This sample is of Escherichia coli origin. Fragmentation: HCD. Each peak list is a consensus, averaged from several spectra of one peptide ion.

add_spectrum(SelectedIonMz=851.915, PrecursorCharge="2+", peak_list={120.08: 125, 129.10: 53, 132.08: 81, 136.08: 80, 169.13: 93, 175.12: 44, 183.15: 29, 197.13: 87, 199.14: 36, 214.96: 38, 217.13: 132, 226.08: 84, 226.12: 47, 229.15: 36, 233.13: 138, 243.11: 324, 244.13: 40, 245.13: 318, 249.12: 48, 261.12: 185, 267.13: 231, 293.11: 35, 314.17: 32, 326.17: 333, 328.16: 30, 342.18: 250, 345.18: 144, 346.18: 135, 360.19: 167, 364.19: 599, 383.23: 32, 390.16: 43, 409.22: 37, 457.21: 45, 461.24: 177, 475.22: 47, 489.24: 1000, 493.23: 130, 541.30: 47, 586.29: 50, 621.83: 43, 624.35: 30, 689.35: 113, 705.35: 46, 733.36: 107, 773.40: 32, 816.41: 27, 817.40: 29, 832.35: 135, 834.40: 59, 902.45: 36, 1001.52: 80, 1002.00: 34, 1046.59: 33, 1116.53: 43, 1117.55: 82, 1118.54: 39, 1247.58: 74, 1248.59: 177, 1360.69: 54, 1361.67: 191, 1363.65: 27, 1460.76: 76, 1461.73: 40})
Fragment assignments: 175.12 = y1 | 409.22 = y3 | 1117.55 = y9 | 1248.59 = y10 | 1361.67 = y11 | 1460.76 = y12 | 243.11 = b2 | 342.18 = b3 | 586.29 = b5 | 493.23 = y8-NH3^2+ | 226.08 = b2-NH3 | 314.17 = a3 | 136.08 = immonium Y | 1118.54 = y9 iso1
First choice: NQVIMDVEN[Deamidated]HLYAR
Probability: 85%
Competing matches: N[Deamidated]QVIMDVENHLYAR 5%
The fragments leave the site open.
Monoisotopic mass: 1701.8145 Da
Bond coverage: 6 of 13